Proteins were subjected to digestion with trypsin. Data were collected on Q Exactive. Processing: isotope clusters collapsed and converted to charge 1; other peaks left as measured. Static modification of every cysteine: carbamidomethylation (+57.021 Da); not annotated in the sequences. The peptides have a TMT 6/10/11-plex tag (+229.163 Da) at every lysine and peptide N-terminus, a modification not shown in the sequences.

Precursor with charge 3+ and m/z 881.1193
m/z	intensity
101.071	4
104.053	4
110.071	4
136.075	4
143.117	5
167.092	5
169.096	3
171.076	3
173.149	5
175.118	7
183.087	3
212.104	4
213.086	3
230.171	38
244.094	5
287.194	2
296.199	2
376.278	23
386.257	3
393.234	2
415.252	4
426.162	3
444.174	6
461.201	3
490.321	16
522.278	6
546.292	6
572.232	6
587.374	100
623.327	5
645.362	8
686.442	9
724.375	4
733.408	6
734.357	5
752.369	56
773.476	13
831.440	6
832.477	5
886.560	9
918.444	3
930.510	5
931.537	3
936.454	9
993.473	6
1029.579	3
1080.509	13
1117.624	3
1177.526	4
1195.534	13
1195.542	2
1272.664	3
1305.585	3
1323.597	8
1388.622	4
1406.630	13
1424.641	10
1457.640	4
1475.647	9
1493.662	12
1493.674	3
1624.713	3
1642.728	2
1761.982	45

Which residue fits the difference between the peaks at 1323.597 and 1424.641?
It works out to 101.044, which fits threonine (T) (residue mass 101.048).

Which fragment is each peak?
376.278 -> y1 +K | 490.321 -> y2 +N | 587.374 -> y3 +P | 686.442 -> y4 +V | 773.476 -> y5 +S | 886.560 -> y6 +L | 393.234 -> b1 +Y | 522.278 -> b2 +E | 623.327 -> b3 +T | 752.369 -> b4 +E | 936.454 -> b6 +PS | 993.473 -> b7 +G | 1080.509 -> b8 +S | 1195.534 -> b9 +D | 1323.597 -> b10 +Q | 1424.641 -> b11 +T | 1642.728 -> b13 +SM | 734.357 -> b4-H2O | 918.444 -> b6-H2O | 1177.526 -> b9-H2O | 1305.585 -> b10-H2O | 1406.630 -> b11-H2O | 1493.662 -> b12-H2O | 1624.713 -> b13-H2O | 724.375 -> a4 | 212.104 -> internal-PN | 244.094 -> internal-DQ | 444.174 -> internal-PSGSD | 572.232 -> internal-PSGSDQ | 101.071 -> imm. Q | 104.053 -> imm. M | 136.075 -> imm. Y | 230.171 -> whole tag

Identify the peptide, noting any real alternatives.
1. YETEPSGSDQTSMILSVPNK (almost certain, 99%)

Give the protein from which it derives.
Bifunctional chorismate mutase/prephenate dehydratase (pheA, Q0KDI2), residues 295 to 314.